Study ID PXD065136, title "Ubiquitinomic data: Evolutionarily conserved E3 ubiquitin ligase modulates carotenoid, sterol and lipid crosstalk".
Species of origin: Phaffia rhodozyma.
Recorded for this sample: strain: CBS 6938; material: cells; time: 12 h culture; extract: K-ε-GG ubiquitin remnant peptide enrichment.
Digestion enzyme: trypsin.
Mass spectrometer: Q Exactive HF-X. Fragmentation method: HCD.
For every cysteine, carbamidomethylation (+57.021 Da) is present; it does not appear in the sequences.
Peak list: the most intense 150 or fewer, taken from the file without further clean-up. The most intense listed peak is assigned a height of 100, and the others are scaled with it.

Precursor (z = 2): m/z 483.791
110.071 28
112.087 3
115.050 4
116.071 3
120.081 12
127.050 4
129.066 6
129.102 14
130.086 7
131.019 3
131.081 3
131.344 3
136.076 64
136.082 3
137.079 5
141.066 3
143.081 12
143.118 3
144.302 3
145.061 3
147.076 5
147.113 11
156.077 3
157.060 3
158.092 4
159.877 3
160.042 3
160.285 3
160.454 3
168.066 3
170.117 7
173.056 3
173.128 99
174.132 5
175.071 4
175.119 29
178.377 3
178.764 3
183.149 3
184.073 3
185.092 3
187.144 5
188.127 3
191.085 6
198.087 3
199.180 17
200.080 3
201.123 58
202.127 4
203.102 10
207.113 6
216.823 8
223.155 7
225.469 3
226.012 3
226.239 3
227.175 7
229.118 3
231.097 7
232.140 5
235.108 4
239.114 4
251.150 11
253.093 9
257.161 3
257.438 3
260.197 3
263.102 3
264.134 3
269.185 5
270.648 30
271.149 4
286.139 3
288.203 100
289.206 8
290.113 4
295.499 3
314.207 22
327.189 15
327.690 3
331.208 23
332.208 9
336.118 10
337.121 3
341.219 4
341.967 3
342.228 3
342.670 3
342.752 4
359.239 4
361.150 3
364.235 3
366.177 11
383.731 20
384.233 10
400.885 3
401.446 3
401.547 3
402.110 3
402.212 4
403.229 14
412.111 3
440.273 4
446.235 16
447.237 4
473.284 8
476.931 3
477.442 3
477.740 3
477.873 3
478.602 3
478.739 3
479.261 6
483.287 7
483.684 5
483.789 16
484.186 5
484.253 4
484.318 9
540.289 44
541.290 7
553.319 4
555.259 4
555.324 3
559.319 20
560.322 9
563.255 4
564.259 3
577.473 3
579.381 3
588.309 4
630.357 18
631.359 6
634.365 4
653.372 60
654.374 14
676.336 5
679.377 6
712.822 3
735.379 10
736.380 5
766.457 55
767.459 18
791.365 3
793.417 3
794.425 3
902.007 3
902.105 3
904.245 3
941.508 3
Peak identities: [(110.071, "imm. H"), (112.087, "imm. R-NH3"), (158.092, "y1-NH3"), (173.128, "a2"), (174.132, "a2 M+1"), (175.119, "y1"), (199.180, "int II-CO"), (201.123, "b2"), (202.127, "b2 M+1"), (223.155, "int LH-CO"), (227.175, "int II"), (229.118, "int DI"), (251.150, "int LH"), (253.093, "int HD"), (270.648, "y4++"), (271.149, "y4++ M+1"), (288.203, "y2"), (289.206, "y2 M+1"), (314.207, "b3"), (327.189, "y5++"), (327.690, "y5++ M+1"), (364.235, "int ILH"), (366.177, "int LHD"), (383.731, "y6++"), (384.233, "y6++ M+1"), (403.229, "y3"), (440.273, "y7++"), (479.261, "int ILHD"), (483.789, "precursor++"), (540.289, "y4"), (541.290, "y4 M+1"), (653.372, "y5"), (654.374, "y5 M+1"), (679.377, "b6"), (766.457, "y6"), (767.459, "y6 M+1")]
Best match: SIILHDIR
Conf.: secure, 99%
Cleavages seen: 7 of 7 | Protein's organism: Phaffia rhodozyma | Observed mass: 965.567 Da | Residues whose order the peaks leave open: none
Likely interfering peptide: GDYAIDVGR (2+), giving b2 173.056, y2 232.140, y3 331.208, b3 336.118, y4 446.235, y5 559.319, y6 630.357, y7 793.417